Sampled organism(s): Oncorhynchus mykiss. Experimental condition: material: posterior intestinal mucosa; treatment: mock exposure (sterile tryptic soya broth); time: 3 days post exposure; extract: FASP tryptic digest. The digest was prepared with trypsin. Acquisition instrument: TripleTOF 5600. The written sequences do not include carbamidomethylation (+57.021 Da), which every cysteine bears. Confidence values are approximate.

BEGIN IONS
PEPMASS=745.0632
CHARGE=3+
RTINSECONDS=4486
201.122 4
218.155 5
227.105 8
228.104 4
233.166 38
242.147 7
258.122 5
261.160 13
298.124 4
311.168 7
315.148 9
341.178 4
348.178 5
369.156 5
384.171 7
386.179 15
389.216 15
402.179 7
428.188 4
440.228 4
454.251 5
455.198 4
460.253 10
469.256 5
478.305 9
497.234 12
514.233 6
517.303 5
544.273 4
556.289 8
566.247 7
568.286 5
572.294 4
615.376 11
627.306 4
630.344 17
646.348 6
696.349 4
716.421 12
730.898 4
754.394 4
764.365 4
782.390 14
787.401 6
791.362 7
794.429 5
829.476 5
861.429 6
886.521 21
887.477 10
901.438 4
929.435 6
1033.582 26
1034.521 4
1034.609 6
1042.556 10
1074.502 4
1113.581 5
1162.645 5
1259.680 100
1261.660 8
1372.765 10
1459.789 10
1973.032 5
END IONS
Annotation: {"201.12": "y2-NH3", "227.11": "internal PE", "233.17": "a2", "258.12": "internal AW", "261.16": "b2", "315.15": "internal WQ", "389.22": "b3", "402.18": "internal WQS", "460.25": "b4", "469.26": "internal HFLA", "478.31": "y4", "517.30": "y9++", "630.34": "y11++", "716.42": "y6", "794.43": "y14++", "861.43": "b7", "886.52": "y8", "887.48": "y15++", "1033.58": "y9", "1162.65": "y10", "1259.68": "y11", "1372.77": "y12", "1459.79": "y13", "1973.03": "y17"}
Rank 1: FIQAWQSLPEFGITHFLAK
Chance of being right: 99%
Next best: n/a
Elemental formula: C109H157N25O26
Calculated monoisotopic mass: 2232.1732 Da
Precursor mass error: -2.4 ppm
Stretches of unproven order: F1-I2, G12-I13, T14-H15, F16-K19